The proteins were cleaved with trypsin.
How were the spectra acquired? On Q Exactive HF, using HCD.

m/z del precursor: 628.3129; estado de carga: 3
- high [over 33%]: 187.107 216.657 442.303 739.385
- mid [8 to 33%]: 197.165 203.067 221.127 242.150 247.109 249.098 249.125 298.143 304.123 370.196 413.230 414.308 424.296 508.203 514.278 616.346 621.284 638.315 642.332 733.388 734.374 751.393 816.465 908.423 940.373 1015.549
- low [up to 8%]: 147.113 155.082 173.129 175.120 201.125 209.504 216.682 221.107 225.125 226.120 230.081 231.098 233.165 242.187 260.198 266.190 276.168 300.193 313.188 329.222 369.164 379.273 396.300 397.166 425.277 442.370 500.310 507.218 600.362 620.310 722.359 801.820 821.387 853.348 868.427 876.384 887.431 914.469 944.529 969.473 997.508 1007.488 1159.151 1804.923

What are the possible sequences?
QHMQLLYTEPGATHTR [confident, 99%]

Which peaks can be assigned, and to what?
y7 at 739.385; y7(2+) at 370.196; b6 at 751.393; y6 at 642.332; b5-NH3 at 621.284; y4-NH3(2+) at 249.125; b5 at 638.315; b4-NH3 at 508.203; b6-NH3 at 734.374; b2-NH3 at 249.098; y4 at 514.278; y3 at 413.230; b6-H2O at 733.388; b8-H2O at 997.508; y1 at 175.120; y7-NH3 at 722.359; y8 at 868.427; y9 at 969.473; int(PGA) at 226.120; b4-H2O at 507.218; y2 at 276.168; b7 at 914.469; b3 at 397.166

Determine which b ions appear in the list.
b3, b5, b6 and b7.

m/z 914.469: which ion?
The peak at m/z 914.469 is b7: the first 7 residues (QHMQLLY), charge 1+.

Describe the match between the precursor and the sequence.
Compared with the calculated m/z (628.3125), the error amounts to +0.7 ppm.